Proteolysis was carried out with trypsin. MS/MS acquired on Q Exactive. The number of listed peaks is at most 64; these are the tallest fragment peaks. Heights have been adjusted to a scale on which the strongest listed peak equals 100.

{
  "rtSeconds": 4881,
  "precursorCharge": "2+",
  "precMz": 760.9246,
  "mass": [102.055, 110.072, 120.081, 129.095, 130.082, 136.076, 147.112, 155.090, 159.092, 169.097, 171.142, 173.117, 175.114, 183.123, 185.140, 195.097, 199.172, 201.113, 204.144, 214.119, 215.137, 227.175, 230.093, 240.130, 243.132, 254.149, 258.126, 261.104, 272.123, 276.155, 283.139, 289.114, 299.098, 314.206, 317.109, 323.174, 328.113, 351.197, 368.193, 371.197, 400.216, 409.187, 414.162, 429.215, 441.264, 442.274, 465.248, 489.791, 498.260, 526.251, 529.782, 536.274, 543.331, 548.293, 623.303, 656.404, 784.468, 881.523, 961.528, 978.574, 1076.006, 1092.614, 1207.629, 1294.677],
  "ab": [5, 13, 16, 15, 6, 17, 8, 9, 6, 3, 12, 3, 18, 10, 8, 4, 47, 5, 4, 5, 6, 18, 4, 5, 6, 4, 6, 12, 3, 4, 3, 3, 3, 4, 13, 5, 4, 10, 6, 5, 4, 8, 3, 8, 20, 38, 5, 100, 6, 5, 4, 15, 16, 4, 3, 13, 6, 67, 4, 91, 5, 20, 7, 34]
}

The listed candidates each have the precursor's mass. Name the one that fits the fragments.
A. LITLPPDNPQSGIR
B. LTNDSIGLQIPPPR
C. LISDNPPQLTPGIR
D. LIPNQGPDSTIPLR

Option C: LISDNPPQLTPGIR. For the b and y ions, the match counts are 3 for A, 1 for B, 13 for C and 2 for D.

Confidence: 99%
Labelled peaks: int LT (215.137), b2+ (227.175), int SDN-H2O (299.098), b3+ (314.206), int SDN (317.109), int PPQ (323.174), int SDNP (414.162), y8++ (441.264), y4+ (442.274), y9++ (489.791), b5-NH3+ (526.251), y5+ (543.331), b6-NH3+ (623.303), y6+ (656.404), y7+ (784.468), y8+ (881.523), y9+ (978.574), y10+ (1092.614), y11+ (1207.629), y12+ (1294.677)